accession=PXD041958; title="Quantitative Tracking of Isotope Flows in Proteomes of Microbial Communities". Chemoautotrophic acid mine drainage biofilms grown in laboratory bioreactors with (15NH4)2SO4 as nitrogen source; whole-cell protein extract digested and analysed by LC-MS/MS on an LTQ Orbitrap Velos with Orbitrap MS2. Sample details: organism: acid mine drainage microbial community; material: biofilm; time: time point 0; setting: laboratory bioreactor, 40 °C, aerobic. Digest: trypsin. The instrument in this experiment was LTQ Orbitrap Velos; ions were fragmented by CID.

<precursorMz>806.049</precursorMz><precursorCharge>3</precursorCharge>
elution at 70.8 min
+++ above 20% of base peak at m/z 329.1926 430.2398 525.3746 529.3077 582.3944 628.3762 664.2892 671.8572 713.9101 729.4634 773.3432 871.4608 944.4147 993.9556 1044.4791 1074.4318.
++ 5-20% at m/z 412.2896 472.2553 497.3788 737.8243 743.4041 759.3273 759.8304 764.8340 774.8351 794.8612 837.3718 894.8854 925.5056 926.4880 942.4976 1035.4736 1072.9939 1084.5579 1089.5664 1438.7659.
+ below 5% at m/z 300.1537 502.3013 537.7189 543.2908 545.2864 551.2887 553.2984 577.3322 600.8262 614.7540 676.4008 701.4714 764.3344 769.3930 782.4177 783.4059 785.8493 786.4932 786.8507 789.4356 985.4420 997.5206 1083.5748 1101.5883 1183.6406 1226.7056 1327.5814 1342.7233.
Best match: ANMHTM[+15.9949]DTGVPGVFAAGDVVTGPR [60%]; else ANM[+15.9949]HTMDTGVPGVFAAGDVVTGPR [30%]
Marked peaks for the first candidate: b21^2+ at 1044.4791, y6 at 628.3762, y14^2+ at 671.8572, y3 at 329.1926, b20^2+ at 993.9556, b15^2+ at 773.3432, b10 at 1074.4318, y4 at 430.2398, y9 at 871.4608, y5 at 529.3077, b13^2+ at 664.2892, b19^2+ at 944.4147, y7 at 743.4041, y11 at 1089.5664, b14^2+ at 737.8243, b17^2+ at 837.3718, b21-H2O^2+ at 1035.4736, y10 at 942.4976, b22^2+ at 1072.9939, b18^2+ at 894.8854, int(PGVFA) at 472.2553, b15-NH3^2+ at 764.8340, y11^2+ at 545.2864, y8-H2O at 782.4177, int(PGVFAA) at 543.2908, b20-NH3^2+ at 985.4420, b13 at 1327.5814, b15-H2O^2+ at 764.3344, b10^2+ at 537.7189, b12^2+ at 614.7540